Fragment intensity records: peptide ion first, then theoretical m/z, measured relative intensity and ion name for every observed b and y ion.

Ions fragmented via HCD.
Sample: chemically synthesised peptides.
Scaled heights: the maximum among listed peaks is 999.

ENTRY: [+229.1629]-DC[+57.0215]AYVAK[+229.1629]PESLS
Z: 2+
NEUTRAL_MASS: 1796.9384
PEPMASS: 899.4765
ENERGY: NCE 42
# m/z	intensity	annotation
739.328	999	b4
576.265	719	b3
345.197	689	b1
838.397	549	b5
505.228	529	b2
909.434	340	b6
633.849	300	b7 2+
746.897	100	b9 2+
532.261	90	y5
889.519	90	y6
960.556	60	y7
790.413	50	b10 2+
1059.625	30	y8
219.134	10	y2
682.376	10	b8 2+
846.955	10	b11 2+

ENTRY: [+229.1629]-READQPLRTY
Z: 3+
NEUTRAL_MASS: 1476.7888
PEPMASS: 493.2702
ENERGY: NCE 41
# m/z	intensity	annotation
351.193	999	b4 2+
415.222	460	b5 2+
649.367	370	y5
701.378	190	b4
777.425	180	y6
552.314	140	y4
463.748	130	b6 2+
258.161	100	b2 2+
520.290	100	b7 2+
182.081	80	y1
193.639	80	b1 2+
829.437	80	b5
293.679	60	b3 2+
283.129	50	y2
586.351	50	b3
325.187	20	y5 2+
963.489	20	y8
1092.532	20	y9
386.271	10	b1
515.314	10	b2
598.341	10	b8 2+
892.452	10	y7

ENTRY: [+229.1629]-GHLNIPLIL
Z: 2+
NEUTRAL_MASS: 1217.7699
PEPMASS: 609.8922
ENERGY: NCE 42
# m/z	intensity	annotation
326.192	999	b4 2+
424.251	410	b2
651.378	380	b4
537.335	160	b3
382.734	150	b5 2+
764.462	90	b5
245.186	70	y2
287.192	50	b1
431.261	30	b6 2+

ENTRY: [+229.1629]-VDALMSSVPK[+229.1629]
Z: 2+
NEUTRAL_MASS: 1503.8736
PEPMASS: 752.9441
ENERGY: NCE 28
# m/z	intensity	annotation
473.328	999	y2
444.266	350	b2
628.387	250	b4
746.461	240	y5
1032.560	240	b8
759.427	190	b5
877.501	150	y6
329.239	140	b1
933.491	130	b7
515.303	120	b3
659.429	110	y4
1061.623	110	y8
846.459	80	b6
376.276	70	y1
572.397	70	y3
990.586	50	y7
1176.650	40	y9

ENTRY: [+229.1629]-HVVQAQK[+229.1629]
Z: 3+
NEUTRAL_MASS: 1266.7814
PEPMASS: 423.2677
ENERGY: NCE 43
# m/z	intensity	annotation
367.229	999	b1
466.298	529	b2
376.276	360	y1
565.366	160	b3
504.334	150	y2
575.371	130	y3
184.118	60	b1 2+
233.652	30	b2 2+
703.430	30	y4
693.424	20	b4

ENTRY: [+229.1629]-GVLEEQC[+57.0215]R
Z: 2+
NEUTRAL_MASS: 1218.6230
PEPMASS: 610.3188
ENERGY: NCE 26
# m/z	intensity	annotation
628.387	999	b4
757.429	979	b5
463.208	799	y3
592.251	719	y4
885.488	509	b6
175.119	390	y1
834.377	390	y6
386.260	380	b2
499.344	340	b3
1045.519	320	b7
721.293	140	y5
933.446	120	y7
287.192	110	b1
335.150	70	y2